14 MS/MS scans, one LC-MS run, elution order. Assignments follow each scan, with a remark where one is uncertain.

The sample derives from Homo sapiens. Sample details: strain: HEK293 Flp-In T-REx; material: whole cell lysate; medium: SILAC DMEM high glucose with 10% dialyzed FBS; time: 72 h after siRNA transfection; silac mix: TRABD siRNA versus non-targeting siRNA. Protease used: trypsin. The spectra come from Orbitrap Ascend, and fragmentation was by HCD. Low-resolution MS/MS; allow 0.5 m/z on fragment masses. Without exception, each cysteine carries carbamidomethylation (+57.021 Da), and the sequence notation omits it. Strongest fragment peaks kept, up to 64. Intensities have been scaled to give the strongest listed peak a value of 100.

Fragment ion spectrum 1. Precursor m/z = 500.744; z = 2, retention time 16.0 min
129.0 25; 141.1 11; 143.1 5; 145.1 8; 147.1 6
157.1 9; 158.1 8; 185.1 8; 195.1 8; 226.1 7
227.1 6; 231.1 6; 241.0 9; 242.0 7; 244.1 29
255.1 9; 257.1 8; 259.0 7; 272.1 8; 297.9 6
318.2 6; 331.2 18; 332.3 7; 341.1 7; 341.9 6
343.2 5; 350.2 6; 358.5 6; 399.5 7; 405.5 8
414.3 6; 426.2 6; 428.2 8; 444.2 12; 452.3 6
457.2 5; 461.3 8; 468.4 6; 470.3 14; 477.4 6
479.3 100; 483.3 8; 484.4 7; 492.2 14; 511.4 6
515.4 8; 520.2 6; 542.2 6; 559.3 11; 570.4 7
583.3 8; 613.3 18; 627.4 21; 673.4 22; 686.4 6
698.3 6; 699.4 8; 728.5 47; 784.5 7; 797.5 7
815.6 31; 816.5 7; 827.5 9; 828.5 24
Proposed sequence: TASQGQWGR(+10.01)
Match probability: 55%
Not ruled out: something unlisted 45%
Measured neutral mass: 999.473 Da
Fragment ions:
145.1	a2
185.1	y1
613.3	y5
828.5	y7

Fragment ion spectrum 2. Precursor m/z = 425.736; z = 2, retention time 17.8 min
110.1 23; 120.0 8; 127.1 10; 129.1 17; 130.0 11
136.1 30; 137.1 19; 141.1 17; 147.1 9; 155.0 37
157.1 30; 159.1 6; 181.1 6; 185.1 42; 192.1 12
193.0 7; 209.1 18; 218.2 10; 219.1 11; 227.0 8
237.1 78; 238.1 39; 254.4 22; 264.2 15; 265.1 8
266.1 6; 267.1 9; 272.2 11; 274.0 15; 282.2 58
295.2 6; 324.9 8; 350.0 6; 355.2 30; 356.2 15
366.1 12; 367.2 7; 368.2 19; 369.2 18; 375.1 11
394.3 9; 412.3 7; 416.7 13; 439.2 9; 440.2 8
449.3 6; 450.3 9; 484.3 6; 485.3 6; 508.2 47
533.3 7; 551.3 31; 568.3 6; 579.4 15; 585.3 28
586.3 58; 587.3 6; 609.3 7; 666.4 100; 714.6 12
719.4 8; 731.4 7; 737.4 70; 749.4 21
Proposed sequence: IASAPEPR(+10.01)
Match probability: 99%
Modified residues: a heavy SILAC label on R8
Intensity explained: 37%
Backbone bonds with an ion: 5 of 7
Organism: Homo sapiens
Measured neutral mass: 849.457 Da
Fragment ions:
157.1	a2
185.1	y1 or b2
264.2	y2-H2O
272.2	b3
282.2	y2
394.3	y3-NH3
412.3	a5
416.7	precursor-H2O²⁺
508.2	y4
551.3	b6-H2O
579.4	y5
666.4	y6
719.4	y7-H2O
737.4	y7

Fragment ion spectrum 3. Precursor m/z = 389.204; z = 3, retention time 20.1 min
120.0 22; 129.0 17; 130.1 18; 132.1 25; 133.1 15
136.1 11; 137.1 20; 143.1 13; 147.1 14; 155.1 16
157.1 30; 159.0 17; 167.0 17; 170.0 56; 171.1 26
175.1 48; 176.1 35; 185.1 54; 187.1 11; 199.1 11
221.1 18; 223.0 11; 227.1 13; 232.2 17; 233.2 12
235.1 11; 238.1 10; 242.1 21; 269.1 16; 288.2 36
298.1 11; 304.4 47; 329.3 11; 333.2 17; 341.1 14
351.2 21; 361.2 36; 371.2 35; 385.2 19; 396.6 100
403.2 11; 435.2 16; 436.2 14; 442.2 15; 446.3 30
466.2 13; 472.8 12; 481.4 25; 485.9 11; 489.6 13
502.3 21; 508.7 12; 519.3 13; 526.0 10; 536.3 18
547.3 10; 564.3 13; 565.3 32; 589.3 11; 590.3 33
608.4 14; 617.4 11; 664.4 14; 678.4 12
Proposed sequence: NCVAIAADR(+10.01)R(+10.01)
Match probability: 99%
Modified residues: a heavy SILAC label on R9 and a heavy SILAC label on R10
Intensity explained: 24%
Backbone bonds with an ion: 7 of 9
Organism: Homo sapiens
Measured neutral mass: 1164.590 Da
Fragment ions:
185.1	y1
304.4	y5²⁺
351.2	y2
361.2	y6²⁺
396.6	y7²⁺
446.3	y8²⁺
466.2	y3
608.4	y5

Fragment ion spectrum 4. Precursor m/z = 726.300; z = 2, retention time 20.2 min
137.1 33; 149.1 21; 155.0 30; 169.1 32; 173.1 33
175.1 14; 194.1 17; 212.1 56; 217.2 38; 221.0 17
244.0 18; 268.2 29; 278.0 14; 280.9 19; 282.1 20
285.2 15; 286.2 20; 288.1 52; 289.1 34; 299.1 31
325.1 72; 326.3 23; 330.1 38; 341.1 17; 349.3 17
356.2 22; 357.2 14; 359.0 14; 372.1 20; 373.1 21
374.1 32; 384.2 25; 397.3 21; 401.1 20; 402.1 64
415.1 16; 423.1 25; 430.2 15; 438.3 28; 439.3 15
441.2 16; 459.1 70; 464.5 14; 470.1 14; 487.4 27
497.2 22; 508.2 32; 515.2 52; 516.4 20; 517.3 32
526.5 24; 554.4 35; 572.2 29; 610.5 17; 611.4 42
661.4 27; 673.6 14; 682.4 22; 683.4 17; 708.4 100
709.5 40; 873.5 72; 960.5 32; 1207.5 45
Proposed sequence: IMSCSPDTQCSR(+10.01)
Match probability: 65%
Not ruled out: something unlisted 35%
Measured neutral mass: 1450.585 Da
Fragment ions:
217.2	a2
661.4	y5
873.5	y7
960.5	y8
1207.5	y10

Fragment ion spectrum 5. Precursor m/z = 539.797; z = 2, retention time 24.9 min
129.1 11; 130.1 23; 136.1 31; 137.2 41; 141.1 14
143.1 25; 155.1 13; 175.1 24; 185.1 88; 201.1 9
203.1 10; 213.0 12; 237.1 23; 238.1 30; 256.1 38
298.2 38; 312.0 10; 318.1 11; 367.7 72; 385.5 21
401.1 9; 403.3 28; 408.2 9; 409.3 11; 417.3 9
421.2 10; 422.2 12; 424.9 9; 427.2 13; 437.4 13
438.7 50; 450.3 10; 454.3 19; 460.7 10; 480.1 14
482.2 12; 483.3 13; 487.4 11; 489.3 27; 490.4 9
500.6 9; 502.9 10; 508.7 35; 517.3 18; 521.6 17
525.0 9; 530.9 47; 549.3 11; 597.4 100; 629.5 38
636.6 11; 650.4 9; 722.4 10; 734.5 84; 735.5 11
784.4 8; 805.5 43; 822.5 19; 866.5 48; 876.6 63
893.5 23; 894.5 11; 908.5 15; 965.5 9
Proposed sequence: TTAAHGLELR(+10.01)
Match probability: 99%
Modified residues: a heavy SILAC label on R10
Intensity explained: 52%
Backbone bonds with an ion: 8 of 9
Organism: Homo sapiens
Measured neutral mass: 1077.579 Da
Fragment ions:
175.1	a2
185.1	y1
203.1	b2
256.1	b3-H2O
298.2	y2
367.7	y6²⁺
403.3	y7²⁺
409.3	y3-H2O
427.2	y3
438.7	y8²⁺
454.3	a5
482.2	b5
489.3	y9²⁺
530.9	precursor-H2O²⁺
597.4	y5
734.5	y6
735.5	y6 13C
805.5	y7
876.6	y8

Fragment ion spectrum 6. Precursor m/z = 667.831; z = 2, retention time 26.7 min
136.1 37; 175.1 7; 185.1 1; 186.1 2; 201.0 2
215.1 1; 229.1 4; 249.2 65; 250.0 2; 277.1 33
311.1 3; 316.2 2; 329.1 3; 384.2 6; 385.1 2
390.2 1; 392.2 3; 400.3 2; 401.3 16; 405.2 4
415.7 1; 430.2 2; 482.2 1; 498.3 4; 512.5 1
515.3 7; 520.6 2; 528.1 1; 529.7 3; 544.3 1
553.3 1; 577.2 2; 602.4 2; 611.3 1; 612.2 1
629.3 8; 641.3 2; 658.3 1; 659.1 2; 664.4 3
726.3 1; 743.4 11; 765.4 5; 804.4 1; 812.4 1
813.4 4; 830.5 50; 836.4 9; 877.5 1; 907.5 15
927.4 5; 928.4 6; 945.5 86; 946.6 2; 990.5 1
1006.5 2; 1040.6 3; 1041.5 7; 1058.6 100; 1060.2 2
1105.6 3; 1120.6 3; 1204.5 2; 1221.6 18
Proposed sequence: LTNVAATSGDGYR(+10.01)
Match probability: 99%
Modified residues: a heavy SILAC label on R13
Intensity explained: 17%
Backbone bonds with an ion: 8 of 12
Organism: Homo sapiens
Measured neutral mass: 1333.647 Da
Fragment ions:
136.1	Y immonium
311.1	b3-H2O
329.1	b3
405.2	y3
664.4	y6
765.4	y7
836.4	y8
907.5	y9
1120.6	y11
1204.5	y12-NH3
1221.6	y12

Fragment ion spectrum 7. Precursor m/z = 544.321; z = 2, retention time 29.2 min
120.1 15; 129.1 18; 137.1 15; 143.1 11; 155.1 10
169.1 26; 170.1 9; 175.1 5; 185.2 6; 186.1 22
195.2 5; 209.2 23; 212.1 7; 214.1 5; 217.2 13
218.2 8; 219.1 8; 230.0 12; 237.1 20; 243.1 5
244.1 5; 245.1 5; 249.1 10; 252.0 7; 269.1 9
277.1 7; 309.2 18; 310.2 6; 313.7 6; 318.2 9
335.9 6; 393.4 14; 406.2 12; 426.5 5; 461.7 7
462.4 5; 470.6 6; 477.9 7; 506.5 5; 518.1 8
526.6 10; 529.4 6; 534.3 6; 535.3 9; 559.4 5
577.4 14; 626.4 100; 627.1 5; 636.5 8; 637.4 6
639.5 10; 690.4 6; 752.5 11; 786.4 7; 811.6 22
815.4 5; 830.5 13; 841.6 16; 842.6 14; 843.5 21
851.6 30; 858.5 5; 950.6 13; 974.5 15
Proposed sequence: HVVLGAIENK(+8.01)
Match probability: 99%
Modified residues: a heavy SILAC label on K10
Intensity explained: 26%
Backbone bonds with an ion: 8 of 9
Organism: Homo sapiens
Measured neutral mass: 1086.627 Da
Fragment ions:
137.1	y1-H2O
155.1	y1
209.2	a2
219.1	b2-H2O
237.1	b2
269.1	y2
318.2	b3-H2O
426.5	y8²⁺
535.3	precursor-H2O²⁺
559.4	b6-H2O
577.4	b6
639.5	y6
690.4	b7
752.5	y7
851.6	y8
950.6	y9

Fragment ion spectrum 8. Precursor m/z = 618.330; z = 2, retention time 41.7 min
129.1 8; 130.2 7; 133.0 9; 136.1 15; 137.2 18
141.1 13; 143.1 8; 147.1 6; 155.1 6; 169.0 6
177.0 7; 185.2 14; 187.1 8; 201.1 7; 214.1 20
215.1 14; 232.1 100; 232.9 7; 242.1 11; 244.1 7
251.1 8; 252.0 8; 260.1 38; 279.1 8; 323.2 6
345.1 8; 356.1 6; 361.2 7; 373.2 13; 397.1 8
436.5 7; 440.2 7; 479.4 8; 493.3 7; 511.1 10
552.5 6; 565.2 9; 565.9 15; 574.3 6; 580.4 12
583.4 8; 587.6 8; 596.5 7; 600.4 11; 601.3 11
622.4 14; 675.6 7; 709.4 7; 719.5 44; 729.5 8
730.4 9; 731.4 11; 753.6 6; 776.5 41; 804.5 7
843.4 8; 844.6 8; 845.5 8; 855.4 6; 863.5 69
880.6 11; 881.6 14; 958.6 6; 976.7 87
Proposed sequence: CVLSGPPQLEK(+8.01)
Match probability: 99%
Modified residues: a heavy SILAC label on K11
Intensity explained: 51%
Backbone bonds with an ion: 6 of 10
Organism: Homo sapiens
Measured neutral mass: 1234.645 Da
Fragment ions:
137.2	y1-H2O
155.1	y1
232.1	a2
242.1	b2-H2O
260.1	b2
373.2	b3
596.5	b6-H2O
622.4	y5
719.5	y6
776.5	y7
845.5	y8-H2O
863.5	y8
958.6	y9-H2O
976.7	y9

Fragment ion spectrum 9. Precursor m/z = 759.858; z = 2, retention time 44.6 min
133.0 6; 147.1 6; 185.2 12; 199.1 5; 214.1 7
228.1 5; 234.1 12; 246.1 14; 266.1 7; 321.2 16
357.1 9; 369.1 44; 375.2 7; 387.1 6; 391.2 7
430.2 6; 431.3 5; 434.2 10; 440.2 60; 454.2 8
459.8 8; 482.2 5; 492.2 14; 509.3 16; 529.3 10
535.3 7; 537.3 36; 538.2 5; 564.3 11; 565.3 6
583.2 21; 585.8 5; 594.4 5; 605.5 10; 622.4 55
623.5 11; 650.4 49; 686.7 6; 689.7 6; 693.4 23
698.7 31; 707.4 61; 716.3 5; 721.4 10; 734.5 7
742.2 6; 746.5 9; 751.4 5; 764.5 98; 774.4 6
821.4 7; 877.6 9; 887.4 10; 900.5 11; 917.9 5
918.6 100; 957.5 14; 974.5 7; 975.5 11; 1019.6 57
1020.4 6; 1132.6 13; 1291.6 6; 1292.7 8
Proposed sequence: EPCITPSGITYDR(+10.01)
Match probability: 99%
Modified residues: a heavy SILAC label on R13
Intensity explained: 31%
Backbone bonds with an ion: 8 of 12
Organism: Homo sapiens
Measured neutral mass: 1517.701 Da
Fragment ions:
185.2	y1
199.1	a2
369.1	b3-H2O
387.1	b3
459.8	y8²⁺
482.2	b4-H2O
564.3	y4
583.2	b5-H2O
716.3	y6-H2O
734.5	y6
821.4	y7
900.5	y8-H2O
918.6	y8
1019.6	y9
1020.4	y9 13C
1132.6	y10
1292.7	y11

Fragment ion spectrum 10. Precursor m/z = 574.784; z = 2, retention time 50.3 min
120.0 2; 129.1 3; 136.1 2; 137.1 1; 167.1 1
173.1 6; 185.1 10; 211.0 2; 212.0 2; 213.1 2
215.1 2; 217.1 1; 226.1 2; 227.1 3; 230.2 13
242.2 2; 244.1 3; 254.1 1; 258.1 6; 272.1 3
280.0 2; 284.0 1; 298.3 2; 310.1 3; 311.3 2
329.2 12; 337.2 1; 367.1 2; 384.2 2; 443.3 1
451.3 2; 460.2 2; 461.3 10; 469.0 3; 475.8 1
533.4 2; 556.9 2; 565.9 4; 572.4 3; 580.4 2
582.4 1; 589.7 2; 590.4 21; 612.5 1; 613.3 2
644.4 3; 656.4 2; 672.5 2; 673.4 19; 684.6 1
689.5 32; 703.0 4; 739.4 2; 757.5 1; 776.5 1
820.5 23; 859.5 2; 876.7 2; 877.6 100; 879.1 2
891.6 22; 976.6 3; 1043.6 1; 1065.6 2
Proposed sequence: DGVGMVEYLR(+10.01)
Match probability: 99%
Modified residues: a heavy SILAC label on R10
Intensity explained: 62%
Backbone bonds with an ion: 8 of 9
Organism: Homo sapiens
Measured neutral mass: 1147.553 Da
Fragment ions:
173.1	b2
185.1	y1
244.1	a3
272.1	b3
298.3	y2
329.2	b4
461.3	y3
565.9	precursor-H2O²⁺
572.4	y4-H2O
590.4	y4
689.5	y5
820.5	y6
859.5	y7-H2O
877.6	y7
976.6	y8

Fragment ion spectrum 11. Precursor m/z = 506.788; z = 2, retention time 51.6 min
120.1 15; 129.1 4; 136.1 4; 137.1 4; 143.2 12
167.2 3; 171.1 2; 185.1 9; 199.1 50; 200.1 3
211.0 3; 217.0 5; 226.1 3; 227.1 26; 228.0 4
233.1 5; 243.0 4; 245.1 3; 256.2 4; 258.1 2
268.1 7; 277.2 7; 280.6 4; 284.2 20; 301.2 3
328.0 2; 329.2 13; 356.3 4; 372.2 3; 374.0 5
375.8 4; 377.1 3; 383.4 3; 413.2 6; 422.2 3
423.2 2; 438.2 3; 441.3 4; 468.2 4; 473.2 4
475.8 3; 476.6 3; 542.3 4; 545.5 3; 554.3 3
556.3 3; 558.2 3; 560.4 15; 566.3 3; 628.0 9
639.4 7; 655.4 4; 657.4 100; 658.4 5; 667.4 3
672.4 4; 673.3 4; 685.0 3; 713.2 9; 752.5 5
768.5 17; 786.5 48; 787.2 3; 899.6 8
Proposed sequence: LLEPFEVR(+10.01)
Match probability: 99%
Modified residues: a heavy SILAC label on R8
Intensity explained: 65%
Backbone bonds with an ion: 7 of 7
Organism: Homo sapiens
Measured neutral mass: 1011.561 Da
Fragment ions:
120.1	F immonium
167.2	y1-H2O
185.1	y1
199.1	a2
227.1	b2
284.2	y2
329.2	y5²⁺
356.3	b3
413.2	y3
542.3	y4-H2O
560.4	y4
639.4	y5-H2O
657.4	y5
658.4	y5 13C
768.5	y6-H2O
786.5	y6
899.6	y7

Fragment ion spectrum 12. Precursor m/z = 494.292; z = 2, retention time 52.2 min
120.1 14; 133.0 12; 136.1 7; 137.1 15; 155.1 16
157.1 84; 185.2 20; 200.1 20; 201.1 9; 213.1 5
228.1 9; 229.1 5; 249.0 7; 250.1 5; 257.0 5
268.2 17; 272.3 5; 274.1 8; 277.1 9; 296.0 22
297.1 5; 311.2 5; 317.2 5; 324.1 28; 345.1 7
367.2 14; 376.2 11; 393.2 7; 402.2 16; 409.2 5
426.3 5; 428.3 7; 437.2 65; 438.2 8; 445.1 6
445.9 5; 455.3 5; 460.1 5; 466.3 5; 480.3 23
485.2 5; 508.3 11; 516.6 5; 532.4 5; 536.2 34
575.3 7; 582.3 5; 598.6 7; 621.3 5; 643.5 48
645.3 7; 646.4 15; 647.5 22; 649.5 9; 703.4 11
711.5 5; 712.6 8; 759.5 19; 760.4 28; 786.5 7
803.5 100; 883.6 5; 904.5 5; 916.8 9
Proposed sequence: ALCYLVLK(+8.01)
Match probability: 99%
Modified residues: a heavy SILAC label on K8
Intensity explained: 45%
Backbone bonds with an ion: 7 of 7
Organism: Homo sapiens
Measured neutral mass: 986.569 Da
Fragment ions:
136.1	Y immonium
137.1	y1-H2O
155.1	y1
157.1	a2
185.2	b2
268.2	y2
317.2	a3
345.1	b3
367.2	y3
402.2	y6²⁺
480.3	y4
508.3	b4
621.3	b5
643.5	y5
786.5	y6-NH3
803.5	y6
916.8	y7

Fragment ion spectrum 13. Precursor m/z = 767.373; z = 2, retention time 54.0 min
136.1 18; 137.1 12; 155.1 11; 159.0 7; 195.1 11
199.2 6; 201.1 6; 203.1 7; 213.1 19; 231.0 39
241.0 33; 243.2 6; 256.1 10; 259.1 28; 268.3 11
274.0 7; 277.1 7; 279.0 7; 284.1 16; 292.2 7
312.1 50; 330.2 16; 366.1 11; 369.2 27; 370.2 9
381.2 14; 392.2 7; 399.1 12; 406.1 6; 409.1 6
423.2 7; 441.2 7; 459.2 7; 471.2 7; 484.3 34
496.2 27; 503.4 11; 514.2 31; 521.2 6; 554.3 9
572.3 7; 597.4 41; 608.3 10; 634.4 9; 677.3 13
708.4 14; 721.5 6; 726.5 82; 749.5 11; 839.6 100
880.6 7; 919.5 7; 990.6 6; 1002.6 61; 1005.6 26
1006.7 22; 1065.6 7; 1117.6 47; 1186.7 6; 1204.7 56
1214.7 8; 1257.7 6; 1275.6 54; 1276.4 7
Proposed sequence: EEASDYLELDTIK(+8.01)
Match probability: 99%
Modified residues: a heavy SILAC label on K13
Intensity explained: 68%
Backbone bonds with an ion: 11 of 12
Organism: Homo sapiens
Measured neutral mass: 1532.731 Da
Fragment ions:
136.1	Y immonium
155.1	y1
231.0	a2
241.0	b2-H2O
259.1	b2
268.3	y2
312.1	b3-H2O
330.2	b3
369.2	y3
370.2	y3 13C
399.1	b4-H2O
484.3	y4
514.2	b5-H2O
597.4	y5
677.3	b6-H2O
708.4	y6-H2O
726.5	y6
839.6	y7
919.5	b8-H2O
1002.6	y8
1117.6	y9
1186.7	y10-H2O
1204.7	y10
1257.7	y11-H2O
1275.6	y11

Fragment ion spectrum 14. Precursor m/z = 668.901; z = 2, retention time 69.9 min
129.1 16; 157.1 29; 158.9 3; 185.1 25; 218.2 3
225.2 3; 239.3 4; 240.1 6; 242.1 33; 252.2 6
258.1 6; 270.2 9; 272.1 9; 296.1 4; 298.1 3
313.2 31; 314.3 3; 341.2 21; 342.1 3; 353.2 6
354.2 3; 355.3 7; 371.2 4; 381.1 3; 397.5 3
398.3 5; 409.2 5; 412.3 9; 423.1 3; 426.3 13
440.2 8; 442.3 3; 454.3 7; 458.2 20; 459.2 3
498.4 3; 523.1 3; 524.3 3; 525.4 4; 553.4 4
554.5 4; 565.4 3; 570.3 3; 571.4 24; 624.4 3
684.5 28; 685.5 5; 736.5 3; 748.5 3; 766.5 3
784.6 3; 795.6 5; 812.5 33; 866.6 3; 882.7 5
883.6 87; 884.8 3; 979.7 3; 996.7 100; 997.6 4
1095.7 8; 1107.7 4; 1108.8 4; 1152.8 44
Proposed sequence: ALGVLAQLIWSR(+10.01)
Match probability: 99%
Modified residues: a heavy SILAC label on R12
Intensity explained: 77%
Backbone bonds with an ion: 9 of 11
Organism: Homo sapiens
Measured neutral mass: 1335.787 Da
Fragment ions:
157.1	a2
185.1	y1 or b2
242.1	b3
272.1	y2
313.2	a4
341.2	b4
426.3	a5
440.2	y3-H2O
442.3	y7²⁺
454.3	b5
458.2	y3
459.2	y3 13C
525.4	b6
553.4	y4-H2O
571.4	y4
684.5	y5
685.5	y5 13C
748.5	b8-H2O
766.5	b8
812.5	y6
866.6	y7-NH3
883.6	y7
979.7	y8-NH3
996.7	y8
997.6	y8 13C
1095.7	y9
1152.8	y10